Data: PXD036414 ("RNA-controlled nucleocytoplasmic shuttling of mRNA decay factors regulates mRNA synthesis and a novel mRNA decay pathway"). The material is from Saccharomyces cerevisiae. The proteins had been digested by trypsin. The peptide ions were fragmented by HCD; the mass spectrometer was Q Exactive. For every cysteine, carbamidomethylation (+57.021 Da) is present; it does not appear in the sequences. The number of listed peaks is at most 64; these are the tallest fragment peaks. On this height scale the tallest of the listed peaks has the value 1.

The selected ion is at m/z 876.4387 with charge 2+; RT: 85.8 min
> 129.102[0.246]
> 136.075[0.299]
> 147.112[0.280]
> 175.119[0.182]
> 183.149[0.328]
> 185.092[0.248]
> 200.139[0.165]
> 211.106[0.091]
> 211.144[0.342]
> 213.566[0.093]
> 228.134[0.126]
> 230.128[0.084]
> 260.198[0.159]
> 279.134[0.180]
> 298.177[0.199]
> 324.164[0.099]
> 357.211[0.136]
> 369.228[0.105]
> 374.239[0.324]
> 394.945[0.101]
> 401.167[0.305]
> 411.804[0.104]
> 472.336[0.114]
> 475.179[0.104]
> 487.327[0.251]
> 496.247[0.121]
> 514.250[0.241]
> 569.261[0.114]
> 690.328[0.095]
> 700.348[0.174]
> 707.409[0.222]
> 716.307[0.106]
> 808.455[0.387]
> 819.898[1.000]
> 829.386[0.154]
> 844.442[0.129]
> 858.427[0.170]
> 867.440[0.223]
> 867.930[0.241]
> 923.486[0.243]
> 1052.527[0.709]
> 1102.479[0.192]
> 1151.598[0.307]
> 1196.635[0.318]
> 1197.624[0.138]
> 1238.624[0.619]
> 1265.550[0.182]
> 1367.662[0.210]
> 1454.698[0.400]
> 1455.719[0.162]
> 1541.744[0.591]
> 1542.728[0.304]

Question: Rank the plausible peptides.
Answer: LPSSESVEDTGYLNIK, near certain

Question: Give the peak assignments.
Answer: y1 (147.11), y2 (260.20), y3 (374.24), y4 (487.33), y6 (707.41), y7 (808.46), y8 (923.49), y9 (1052.53), y10 (1151.60), y11 (1238.62), y12 (1367.66), y13 (1454.70), y14 (1541.74), y15^2 (819.90), b2 (211.14), b3 (298.18), b5 (514.25), b7 (700.35), b8 (829.39), b11 (1102.48), b12 (1265.55), y1-H2O (129.10), y3-NH3 (357.21), b5-H2O (496.25), a2 (183.15), precursor-H2O^2 (867.44), precursor-NH3^2 (867.93), internal-PS (185.09), internal-LN-CO (200.14), internal-LN (228.13), internal-PSSE (401.17), imm Y (136.08)

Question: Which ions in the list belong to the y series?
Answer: y1, y2, y3, y4, y6, y7, y8, y9, y10, y11, y12, y13, y14 and y15.

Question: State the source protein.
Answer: Tricalbin-3 (TCB3, Q03640), residues 1124 to 1139.

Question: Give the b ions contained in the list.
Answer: b2, b3, b5, b7, b8, b11 and b12.

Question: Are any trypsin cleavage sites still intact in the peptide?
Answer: Missed cleavages: none.